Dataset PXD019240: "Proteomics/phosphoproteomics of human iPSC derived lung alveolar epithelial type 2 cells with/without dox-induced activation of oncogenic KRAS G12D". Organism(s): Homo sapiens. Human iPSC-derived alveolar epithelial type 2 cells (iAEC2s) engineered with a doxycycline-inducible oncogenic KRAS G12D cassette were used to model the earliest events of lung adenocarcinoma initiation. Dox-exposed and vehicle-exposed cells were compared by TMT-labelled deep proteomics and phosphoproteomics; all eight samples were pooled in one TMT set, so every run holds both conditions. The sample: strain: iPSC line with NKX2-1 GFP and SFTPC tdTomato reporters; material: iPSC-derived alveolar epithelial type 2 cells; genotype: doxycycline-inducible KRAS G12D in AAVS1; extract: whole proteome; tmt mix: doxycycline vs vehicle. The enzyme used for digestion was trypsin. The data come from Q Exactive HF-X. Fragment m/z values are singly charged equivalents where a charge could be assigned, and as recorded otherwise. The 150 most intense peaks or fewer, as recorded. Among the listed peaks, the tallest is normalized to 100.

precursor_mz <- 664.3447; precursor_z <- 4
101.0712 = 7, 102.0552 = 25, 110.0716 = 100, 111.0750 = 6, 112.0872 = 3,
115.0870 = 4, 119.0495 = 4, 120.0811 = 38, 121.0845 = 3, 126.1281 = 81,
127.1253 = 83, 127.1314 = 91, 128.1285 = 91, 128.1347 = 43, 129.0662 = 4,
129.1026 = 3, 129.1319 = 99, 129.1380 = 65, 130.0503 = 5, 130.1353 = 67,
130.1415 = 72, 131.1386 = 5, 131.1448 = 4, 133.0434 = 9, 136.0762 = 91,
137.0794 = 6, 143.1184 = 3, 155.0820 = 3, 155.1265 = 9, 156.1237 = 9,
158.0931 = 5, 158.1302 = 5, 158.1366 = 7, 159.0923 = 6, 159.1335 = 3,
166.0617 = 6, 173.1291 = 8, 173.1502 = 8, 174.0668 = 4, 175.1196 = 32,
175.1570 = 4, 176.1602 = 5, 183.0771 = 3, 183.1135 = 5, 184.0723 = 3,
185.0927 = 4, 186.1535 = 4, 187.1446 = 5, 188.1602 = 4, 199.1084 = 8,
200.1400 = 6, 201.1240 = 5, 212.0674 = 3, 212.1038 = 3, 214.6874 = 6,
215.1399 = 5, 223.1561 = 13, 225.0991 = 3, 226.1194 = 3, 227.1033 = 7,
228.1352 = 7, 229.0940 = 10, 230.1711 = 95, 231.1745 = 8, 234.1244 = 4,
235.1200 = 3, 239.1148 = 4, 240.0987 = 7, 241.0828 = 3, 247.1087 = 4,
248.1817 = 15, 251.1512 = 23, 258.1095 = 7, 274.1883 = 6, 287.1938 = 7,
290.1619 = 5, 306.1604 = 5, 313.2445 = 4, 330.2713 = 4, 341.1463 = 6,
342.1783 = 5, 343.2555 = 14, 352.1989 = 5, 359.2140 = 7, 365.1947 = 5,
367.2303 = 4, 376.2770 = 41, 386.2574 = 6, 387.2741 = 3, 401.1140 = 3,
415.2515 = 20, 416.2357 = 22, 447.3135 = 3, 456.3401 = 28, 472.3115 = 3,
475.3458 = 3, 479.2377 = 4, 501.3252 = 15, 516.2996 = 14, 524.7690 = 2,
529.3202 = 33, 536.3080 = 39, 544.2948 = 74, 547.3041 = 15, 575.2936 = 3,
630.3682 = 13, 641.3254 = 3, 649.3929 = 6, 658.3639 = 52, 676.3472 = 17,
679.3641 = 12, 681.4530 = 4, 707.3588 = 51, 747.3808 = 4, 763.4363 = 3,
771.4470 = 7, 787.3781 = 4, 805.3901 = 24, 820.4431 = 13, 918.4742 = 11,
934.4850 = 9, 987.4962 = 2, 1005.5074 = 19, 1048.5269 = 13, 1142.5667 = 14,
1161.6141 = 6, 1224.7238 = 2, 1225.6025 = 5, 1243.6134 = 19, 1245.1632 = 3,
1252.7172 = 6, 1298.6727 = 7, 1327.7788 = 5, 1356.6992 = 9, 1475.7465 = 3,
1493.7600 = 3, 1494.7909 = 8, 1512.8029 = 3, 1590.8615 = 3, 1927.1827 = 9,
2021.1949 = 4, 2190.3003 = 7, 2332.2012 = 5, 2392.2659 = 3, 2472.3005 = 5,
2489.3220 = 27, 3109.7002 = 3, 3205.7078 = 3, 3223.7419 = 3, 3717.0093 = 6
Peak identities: 175.1196 [y1], 274.1883 [y2], 387.2741 [y3], 547.3041 [y4], 676.3472 [y5], 805.3901 [y6], 918.4742 [y7], 1005.5074 [y8], 1142.5667 [y9], 1243.6134 [y10], 1356.6992 [y11], 1493.7600 [y12], 747.3808 [y12^2+], 287.1938 [b1], 415.2515 [b2], 544.2948 [b3], 707.3588 [b4], 820.4431 [b5], 934.4850 [b6], 1048.5269 [b7], 1161.6141 [b8], 1298.6727 [b9], 1512.8029 [b11], 158.0931 [y1-NH3], 787.3781 [y6-H2O], 987.4962 [y8-H2O], 1225.6025 [y10-H2O], 1475.7465 [y12-H2O], 641.3254 [b9-NH3^2+], 1494.7909 [b11-H2O], 516.2996 [a3], 679.3641 [a4], 173.1291 [int SL-CO], 183.1135 [int SL-H2O], 187.1446 [int LT-CO], 200.1400 [int IN-CO], 201.1240 [int SL], 215.1399 [int LT], 223.1561 [int IH-CO], 225.0991 [int HS], 228.1352 [int IN], 229.0940 [int NN], 239.1148 [int TH], 240.0987 [int QE-H2O], 251.1512 [int IH], 258.1095 [int QE], 342.1783 [int INN], 352.1989 [int HLT], 365.1947 [int NIH], 479.2377 [int NNIH], 101.0712 [imm. Q], 102.0552 [imm. E], 110.0716 [imm. H], 112.0872 [imm. R-NH3], 133.0434 [imm. C(cam)], 136.0762 [imm. Y], 230.1711 [whole tag], 126.1281 [tag reporter], 127.1253 [tag reporter], 127.1314 [tag reporter], 128.1285 [tag reporter], 128.1347 [tag reporter], 129.1319 [tag reporter], 129.1380 [tag reporter], 130.1353 [tag reporter], 130.1415 [tag reporter], 131.1386 [tag reporter], 131.1448 [tag reporter], 111.0750 [imm. H isotope], 137.0794 [imm. Y isotope], 231.1745 [whole tag isotope]
Candidate: [+229.1629]-GQEYINNIHLTHSLEEC[+57.0215]LVR (prob. 0.99)
PTMs: a TMT 6/10/11-plex tag on the N-terminus and carbamidomethylation on C17 | Elemental formula: C112[13C]4H185N32[15N]O36S | Calculated mass: 2653.3485 Da | Mass error: +0.4 ppm | Bond coverage: 19 of 19 | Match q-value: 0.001 | Organism: Homo sapiens | Neutral mass: 2653.350 Da